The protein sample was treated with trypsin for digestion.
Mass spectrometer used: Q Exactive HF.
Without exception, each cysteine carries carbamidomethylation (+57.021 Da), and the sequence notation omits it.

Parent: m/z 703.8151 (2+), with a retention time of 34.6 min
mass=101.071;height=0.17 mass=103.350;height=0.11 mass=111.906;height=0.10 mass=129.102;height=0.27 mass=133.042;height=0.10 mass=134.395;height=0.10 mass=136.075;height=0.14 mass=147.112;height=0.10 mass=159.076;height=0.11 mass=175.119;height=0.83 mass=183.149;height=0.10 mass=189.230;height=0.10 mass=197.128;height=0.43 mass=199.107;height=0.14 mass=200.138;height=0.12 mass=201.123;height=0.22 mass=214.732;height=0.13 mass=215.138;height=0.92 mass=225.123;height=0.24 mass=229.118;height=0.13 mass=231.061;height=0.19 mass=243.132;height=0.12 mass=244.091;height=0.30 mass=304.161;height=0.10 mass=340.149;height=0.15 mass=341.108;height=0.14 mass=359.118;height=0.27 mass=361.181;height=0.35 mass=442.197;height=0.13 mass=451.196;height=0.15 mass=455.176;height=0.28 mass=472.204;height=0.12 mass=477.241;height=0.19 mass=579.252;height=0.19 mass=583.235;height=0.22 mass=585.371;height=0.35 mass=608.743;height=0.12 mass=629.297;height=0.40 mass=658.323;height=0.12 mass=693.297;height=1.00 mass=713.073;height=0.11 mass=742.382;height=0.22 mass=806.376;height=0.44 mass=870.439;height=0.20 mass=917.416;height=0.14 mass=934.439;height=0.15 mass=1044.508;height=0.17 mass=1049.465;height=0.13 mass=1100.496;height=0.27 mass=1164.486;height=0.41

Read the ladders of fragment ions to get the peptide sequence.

The neutral mass is 1405.616 Da for the 2+ precursor at m/z 703.8151.

In the y series, reading runs from the C-terminus and begins at water plus a proton (19.018):
y1 175.119: +156.101 = R
y2 304.161: +129.042 = E
y3 451.196: +147.035 = M(+15.99)
y4 579.252: +128.056 = Q
y5 693.297: +114.045 = N
y6 806.376: +113.079 = L/I
y7 934.439: +128.063 = Q
y8 1049.465: +115.026 = D
y9 1164.486: +115.021 = D
From the last y ion to the whole peptide (MH+): 242.14 = maybe E + L/I, or K + N; order not shown

Result: [242.14]DDQLNQM[Oxidation]ER, incomplete where a mass is shown. Leu and Ile weigh the same, so both are written L.

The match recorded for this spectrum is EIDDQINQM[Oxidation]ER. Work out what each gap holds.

The gap of 242.14 is EI, calculated 242.127.
Total: 1405.614 Da calculated, 1405.616 Da from the precursor.

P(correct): 99%
What each peak is: 101.071: Q immonium, 175.119: y1, 201.123: int ID-CO, 215.138: a2, 225.123: b2-H2O, 229.118: int ID, 231.061: int DD, 243.132: b2, 244.091: int DQ, 304.161: y2, 340.149: b3-H2O, 359.118: int DDQ, 451.196: y3, 455.176: b4-H2O, 472.204: int IDDQ, 579.252: y4, 583.235: b5-H2O, 629.297: y5-CH4SO, 693.297: y5, 742.382: y6-CH4SO, 806.376: y6, 870.439: y7-CH4SO, 917.416: y7-NH3, 934.439: y7, 1049.465: y8, 1100.496: y9-CH4SO, 1164.486: y9